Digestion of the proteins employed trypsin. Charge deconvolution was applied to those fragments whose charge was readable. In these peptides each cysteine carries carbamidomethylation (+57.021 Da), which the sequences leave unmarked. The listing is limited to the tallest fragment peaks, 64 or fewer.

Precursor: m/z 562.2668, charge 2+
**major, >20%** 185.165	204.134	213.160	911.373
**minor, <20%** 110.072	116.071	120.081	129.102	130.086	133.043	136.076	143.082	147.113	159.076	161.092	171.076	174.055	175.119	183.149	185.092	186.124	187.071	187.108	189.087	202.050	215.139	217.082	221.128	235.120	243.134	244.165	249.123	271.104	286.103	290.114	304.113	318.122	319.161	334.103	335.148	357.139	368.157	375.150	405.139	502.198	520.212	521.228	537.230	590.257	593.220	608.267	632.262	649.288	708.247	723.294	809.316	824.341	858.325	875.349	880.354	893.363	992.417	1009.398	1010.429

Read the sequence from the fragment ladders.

The 2+ precursor ion, m/z 562.2668, has neutral mass 1122.519 Da.

y series (read from the C-terminus; start 19.018, water plus a proton):
y1 147.113: +128.095 = K
y2 204.134: +57.021 = G
y3 319.161: +115.027 = D
y? 537.230: +218.069 = maybe A + M(+15.99), or M + S; order not shown
y? 608.267: +71.037 = A
y? 723.294: +115.027 = D
y? 824.341: +101.047 = T
y? 911.373: +87.032 = S
Remainder from the last y ion to MH+: 212.15 = maybe L/I + V; order not shown

The steps fix [212.15 Da]STDA[218.069 Da]DGK, where a mass stands for residues that they leave open.

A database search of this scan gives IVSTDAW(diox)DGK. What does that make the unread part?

212.15: IV, 212.152 by calculation
218.069: W(diox), 218.069 by calculation
The whole peptide comes to 1122.519 Da, against 1122.519 measured.

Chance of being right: 0.90
What each peak is: y1-H2O (129.102), y1-NH3 (130.086), y1 (147.113), DA-CO internal (159.076), ST-CO internal (161.092), ST-H2O internal (171.076), a2 (185.165), y2-H2O (186.124), DA internal (187.071), y2-NH3 (187.108), ST internal (189.087), y2 (204.134), b2 (213.160), TD internal (217.082), STD-H2O internal (286.103), AW(diox) internal (290.114), STD internal (304.113), y3 (319.161), W(diox)D internal (334.103), STDA internal (375.150), DAW(diox) internal (405.139), y4 (537.230), y5-H2O (590.257), y5 (608.267), y6 (723.294), y7 (824.341), y8-H2O (893.363), y8 (911.373)